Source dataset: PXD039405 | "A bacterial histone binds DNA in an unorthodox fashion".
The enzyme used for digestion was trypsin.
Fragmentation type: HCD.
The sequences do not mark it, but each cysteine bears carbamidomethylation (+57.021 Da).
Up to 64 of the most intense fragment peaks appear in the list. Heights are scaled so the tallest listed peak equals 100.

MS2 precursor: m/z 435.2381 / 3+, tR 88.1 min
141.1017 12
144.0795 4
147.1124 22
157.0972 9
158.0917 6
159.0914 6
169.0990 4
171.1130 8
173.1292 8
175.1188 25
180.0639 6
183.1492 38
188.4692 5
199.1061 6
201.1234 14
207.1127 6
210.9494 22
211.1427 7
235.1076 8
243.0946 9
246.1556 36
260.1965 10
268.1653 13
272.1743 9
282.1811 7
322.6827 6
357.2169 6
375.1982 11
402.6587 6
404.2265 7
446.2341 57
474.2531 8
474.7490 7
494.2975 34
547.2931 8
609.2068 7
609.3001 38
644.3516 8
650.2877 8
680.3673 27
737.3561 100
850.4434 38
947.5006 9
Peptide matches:
#1 GVVTPIGAYAEAR	0.99
Formula: C58H94N16O18; Cleavages seen: 9 of 12; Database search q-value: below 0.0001; From protein: Hemolysin-type calcium binding protein / bacteriocin (frpC, Q6ML14); Organism: Bdellovibrio bacteriovorus; Observed mass: 1302.692 Da
What each peak is: 175.1188: y1, 246.1556: y2, 375.1982: y3, 446.2341: y4, 609.3001: y5, 737.3561: y7, 850.4434: y8, 947.5006: y9, 474.2531: y9++, 157.0972: b2, 357.2169: b4, 158.0917: y1-NH3, 171.1130: internal IG, 173.1292: internal VT-CO, 183.1492: internal PI-CO, 199.1061: internal TP, 201.1234: internal VT, 207.1127: internal AY-CO, 211.1427: internal PI, 235.1076: internal AY, 268.1653: internal PIG